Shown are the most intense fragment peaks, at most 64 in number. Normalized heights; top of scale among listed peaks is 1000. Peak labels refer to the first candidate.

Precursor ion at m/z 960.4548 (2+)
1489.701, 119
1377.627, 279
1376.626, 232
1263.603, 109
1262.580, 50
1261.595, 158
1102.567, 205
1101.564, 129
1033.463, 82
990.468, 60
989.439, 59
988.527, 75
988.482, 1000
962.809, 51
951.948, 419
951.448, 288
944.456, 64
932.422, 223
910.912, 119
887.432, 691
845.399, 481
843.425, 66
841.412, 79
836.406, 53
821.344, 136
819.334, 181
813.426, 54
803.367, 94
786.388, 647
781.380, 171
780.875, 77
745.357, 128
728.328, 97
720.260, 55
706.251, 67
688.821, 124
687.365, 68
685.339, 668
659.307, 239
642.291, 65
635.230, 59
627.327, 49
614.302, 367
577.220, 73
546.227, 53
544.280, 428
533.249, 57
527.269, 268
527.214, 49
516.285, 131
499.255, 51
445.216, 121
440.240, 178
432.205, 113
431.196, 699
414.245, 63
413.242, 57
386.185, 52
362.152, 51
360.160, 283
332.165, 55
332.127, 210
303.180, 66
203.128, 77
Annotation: 303.180 is y2; 440.240 is y3; 527.269 is y4; 614.302 is y5; 685.339 is y6; 786.388 is y7; 887.432 is y8; 988.482 is y9; 1101.564 is y10; 1261.595 is y11; 1376.626 is y12; 688.821 is y12++; 1489.701 is y13; 745.357 is y13++; 780.875 is y14++; 845.399 is y15++; 910.912 is y16++; 360.160 is b3; 431.196 is b4; 544.280 is b5; 659.307 is b6; 819.334 is b7; 932.422 is b8; 1033.463 is b9; 332.165 is a3; 516.285 is a5; 951.448 is prec-H2O++; 951.948 is prec-NH3++; 332.127 is int. MEA; 1377.627 is y12 13C
Leading candidate: VMEAIDC(cam)ITTTASSHQR, confident
PTMs: carbamidomethylation on C7
Molecular formula: C77H130N24O29S2
Theoretical neutral mass: 1918.8877 Da
Matched intensity: 77%
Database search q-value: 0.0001

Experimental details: Species of origin: Adineta vaga. The sample: material: whole animal soluble protein extract. Protease used: trypsin. Mass spectrometer: timsTOF Pro.